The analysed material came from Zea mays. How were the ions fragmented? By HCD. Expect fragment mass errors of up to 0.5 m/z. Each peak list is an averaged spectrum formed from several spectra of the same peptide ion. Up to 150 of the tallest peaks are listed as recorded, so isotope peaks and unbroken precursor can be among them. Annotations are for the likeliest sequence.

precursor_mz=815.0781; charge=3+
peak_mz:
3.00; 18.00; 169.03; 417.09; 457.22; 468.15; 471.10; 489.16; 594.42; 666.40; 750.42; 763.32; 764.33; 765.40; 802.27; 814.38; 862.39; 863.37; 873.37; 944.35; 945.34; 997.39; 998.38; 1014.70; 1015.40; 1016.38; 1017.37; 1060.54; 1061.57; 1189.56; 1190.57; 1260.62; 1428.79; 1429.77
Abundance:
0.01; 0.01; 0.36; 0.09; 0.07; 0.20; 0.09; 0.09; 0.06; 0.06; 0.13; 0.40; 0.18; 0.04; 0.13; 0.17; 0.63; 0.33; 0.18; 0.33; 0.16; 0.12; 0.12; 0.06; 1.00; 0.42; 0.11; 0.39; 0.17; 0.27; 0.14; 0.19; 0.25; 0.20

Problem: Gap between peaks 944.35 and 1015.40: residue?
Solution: Measured gap 71.05 versus residue mass 71.04: a match to alanine (A).

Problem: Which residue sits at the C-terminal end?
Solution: Lysine, symbol K.

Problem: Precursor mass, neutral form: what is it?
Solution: 2442.212 Da, the result of (m/z minus 1.00728) times 3.

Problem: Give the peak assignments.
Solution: [(763.32, "y6"), (862.39, "y7 +V"), (1060.54, "y9 +VV"), (1189.56, "y10 +E"), (1260.62, "y11 +A"), (666.40, "y12^2 +A"), (1428.79, "y13 +P"), (750.42, "y14^2 +A"), (417.09, "b4"), (802.27, "b7 +KQE"), (873.37, "b8 +A"), (944.35, "b9 +A"), (1015.40, "b10 +A"), (169.03, "b2-H2O"), (997.39, "b10-H2O"), (764.33, "y6 13C"), (863.37, "y7 13C"), (945.34, "b9 13C"), (1016.38, "b10 13C"), (1061.57, "y9 13C"), (1190.57, "y10 13C"), (1429.77, "y13 13C")]

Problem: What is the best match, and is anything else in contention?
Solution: ADETKQEAAAPAAEVVVTEEEKK
Chance of being right: 99%

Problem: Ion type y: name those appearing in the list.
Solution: y6, y7, y9, y10, y11, y12, y13 and y14.

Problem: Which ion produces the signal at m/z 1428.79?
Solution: The annotation at m/z 1428.79 is y13, which stands for the last 13 residues (PAAEVVVTEEEKK), charge 1+.

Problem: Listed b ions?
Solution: b4, b7, b8, b9 and b10.